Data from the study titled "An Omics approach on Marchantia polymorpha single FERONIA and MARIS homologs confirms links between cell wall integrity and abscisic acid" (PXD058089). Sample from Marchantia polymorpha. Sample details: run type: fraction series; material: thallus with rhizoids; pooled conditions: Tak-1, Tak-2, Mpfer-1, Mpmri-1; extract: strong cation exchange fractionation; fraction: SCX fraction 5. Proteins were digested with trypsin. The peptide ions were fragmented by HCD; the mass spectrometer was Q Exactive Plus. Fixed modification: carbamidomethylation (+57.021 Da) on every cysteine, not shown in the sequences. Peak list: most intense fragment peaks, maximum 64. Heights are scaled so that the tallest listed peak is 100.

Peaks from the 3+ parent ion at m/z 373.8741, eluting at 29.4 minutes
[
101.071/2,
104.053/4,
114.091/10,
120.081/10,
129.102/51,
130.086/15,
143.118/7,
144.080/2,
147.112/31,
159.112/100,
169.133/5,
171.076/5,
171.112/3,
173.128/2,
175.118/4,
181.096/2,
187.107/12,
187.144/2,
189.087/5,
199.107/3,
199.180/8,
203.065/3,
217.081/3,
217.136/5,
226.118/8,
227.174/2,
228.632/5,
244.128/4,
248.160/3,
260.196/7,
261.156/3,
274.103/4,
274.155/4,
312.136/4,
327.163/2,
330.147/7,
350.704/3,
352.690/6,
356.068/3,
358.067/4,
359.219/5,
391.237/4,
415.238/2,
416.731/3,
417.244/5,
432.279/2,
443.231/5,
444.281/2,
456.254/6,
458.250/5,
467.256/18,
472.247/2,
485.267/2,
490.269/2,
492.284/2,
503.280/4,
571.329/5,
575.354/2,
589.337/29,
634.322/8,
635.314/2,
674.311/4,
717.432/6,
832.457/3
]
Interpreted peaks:
y1: 147.112
y2: 260.196
y3: 391.237
y4: 492.284
y5: 589.337
y6: 717.432
y6++: 359.219
y7: 832.457
y7++: 416.731
y8++: 467.256
b2: 187.107
y1-H2O: 129.102
y1-NH3: 130.086
y5-H2O: 571.329
y6-NH3++: 350.704
y8-H2O++: 458.250
a2: 159.112
PT-CO internal: 171.112
PT-H2O internal: 181.096
TD-CO internal: 189.087
PT internal: 199.107
TD internal: 217.081
DK internal: 244.128
PTM-H2O internal: 312.136
PTM internal: 330.147
PTMI internal: 443.231
imm(M): 104.053
Likeliest peptide: SVTDKPTMIK, confident, 99%
Mass error: -0.1 ppm | Species: Marchantia polymorpha | Measured neutral mass: 1118.600 Da